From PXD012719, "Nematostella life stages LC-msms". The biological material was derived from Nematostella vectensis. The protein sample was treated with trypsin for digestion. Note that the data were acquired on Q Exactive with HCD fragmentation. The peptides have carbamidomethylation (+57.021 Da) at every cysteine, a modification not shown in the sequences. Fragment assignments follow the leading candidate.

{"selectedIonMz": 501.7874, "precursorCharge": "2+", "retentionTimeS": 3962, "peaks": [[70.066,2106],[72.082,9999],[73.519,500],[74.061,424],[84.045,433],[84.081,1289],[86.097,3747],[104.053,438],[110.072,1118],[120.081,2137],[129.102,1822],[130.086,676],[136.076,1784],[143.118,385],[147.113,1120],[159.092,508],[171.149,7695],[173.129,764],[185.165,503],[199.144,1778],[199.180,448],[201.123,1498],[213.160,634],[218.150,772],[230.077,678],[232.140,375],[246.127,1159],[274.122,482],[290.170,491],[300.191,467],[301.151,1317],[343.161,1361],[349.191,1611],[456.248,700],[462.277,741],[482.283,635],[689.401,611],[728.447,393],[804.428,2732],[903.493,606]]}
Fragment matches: immonium V at 72.082, immonium K-NH3 at 84.081, immonium L/I at 86.097, immonium M at 104.053, y(1)-H2O+ at 129.102, y(1)-NH3+ at 130.086, y(1)+ at 147.113, a(2)+ at 171.149, b(2)+ at 199.144, y(2)-NH3+ at 201.123, y(2)+ at 218.150, internal DN at 230.077, internal DNL at 343.161, y(3)+ at 349.191, internal DNLI at 456.248, y(4)+ at 462.277, y(6)+ at 689.401, y(7)+ at 804.428, y(8)+ at 903.493
Possible identities:
1. VVDNLIMAK (secure)
PTMs: none
Precursor mass error: +2.3 ppm
Matched intensity: 70%
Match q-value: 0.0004
Source protein: Dipeptidyl peptidase 3 (dpp3, A7RZW4)
Residues the ladder does not order: N4-L5